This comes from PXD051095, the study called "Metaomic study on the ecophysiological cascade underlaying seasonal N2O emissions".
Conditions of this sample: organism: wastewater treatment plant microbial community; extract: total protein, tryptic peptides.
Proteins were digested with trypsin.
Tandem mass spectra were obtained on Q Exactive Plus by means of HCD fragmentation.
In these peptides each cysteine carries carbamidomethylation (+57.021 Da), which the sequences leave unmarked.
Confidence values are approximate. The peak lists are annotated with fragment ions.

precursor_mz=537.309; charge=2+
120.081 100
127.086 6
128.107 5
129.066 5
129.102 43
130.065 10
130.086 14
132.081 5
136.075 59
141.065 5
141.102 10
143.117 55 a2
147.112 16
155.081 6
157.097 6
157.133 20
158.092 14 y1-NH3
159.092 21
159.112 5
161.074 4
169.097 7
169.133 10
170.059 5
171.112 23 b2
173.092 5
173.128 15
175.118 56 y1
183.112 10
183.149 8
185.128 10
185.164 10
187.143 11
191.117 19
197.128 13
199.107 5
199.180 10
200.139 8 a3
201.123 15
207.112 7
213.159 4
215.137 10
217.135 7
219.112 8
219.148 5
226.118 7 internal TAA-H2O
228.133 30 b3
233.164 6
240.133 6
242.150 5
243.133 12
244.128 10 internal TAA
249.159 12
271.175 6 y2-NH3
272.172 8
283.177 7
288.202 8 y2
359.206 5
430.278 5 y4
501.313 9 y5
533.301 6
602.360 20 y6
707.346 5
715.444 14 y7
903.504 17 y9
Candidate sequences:
1. AVGMLTAAAIR: 0.75